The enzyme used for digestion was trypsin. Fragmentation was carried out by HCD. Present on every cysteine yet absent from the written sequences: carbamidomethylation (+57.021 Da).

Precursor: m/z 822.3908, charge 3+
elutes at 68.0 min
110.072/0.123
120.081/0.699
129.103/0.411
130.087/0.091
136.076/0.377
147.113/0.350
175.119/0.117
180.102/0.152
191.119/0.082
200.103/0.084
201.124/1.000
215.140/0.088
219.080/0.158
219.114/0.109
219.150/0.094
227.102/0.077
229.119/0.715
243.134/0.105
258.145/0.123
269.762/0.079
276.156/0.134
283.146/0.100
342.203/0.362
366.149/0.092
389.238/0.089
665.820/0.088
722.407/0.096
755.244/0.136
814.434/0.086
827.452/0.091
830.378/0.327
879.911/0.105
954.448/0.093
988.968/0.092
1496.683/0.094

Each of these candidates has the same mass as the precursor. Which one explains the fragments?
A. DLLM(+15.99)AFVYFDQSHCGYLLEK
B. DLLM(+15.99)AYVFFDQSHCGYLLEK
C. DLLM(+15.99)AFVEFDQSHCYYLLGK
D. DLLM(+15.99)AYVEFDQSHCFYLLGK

DLLM(+15.99)AFVYFDQSHCGYLLEK, candidate A. Matched b and y ions by option: 10 for A, 8 for B, 6 for C and 4 for D.

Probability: 0.99
Fragment annotation:
201.124,a2
229.119,b2
120.081,imm. F
129.103,y1-H2O
136.076,imm. Y
342.203,b3
147.113,y1
830.378,y13^2+
219.080,internal M(+15.99)A
276.156,y2
258.145,y2-H2O
110.072,imm. H
219.114,internal AF
243.134,internal LE
879.911,y14^2+
722.407,y6
1496.683,y12
366.149,internal M(+15.99)AF
988.968,y16^2+
130.087,y1-NH3
389.238,y3
215.140,internal LE-CO
191.119,internal AF-CO